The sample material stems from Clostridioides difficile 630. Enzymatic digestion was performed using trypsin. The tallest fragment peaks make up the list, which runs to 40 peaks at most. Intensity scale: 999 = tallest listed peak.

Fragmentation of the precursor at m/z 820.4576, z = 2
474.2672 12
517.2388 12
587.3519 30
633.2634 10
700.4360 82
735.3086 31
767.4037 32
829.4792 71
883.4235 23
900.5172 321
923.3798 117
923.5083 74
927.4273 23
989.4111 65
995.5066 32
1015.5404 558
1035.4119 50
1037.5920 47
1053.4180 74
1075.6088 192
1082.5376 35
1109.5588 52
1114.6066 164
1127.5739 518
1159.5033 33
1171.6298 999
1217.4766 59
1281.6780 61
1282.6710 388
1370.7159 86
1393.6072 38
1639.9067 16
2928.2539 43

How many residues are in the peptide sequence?
16 amino acid residues.

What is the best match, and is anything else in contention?
1. IGVAQGVDAEIIEGLR | firm

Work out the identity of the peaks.
y4+ = 474.2672; y5+ +I = 587.3519; y6+ +I = 700.4360; y7+ +E = 829.4792; y8+ +A = 900.5172; y9+ +D = 1015.5404; y10+ +V = 1114.6066; y11+ +G = 1171.6298; y13+ +AQ = 1370.7159; y12-H2O+ = 1281.6780; y12-NH3+ = 1282.6710; p+ = 1639.9067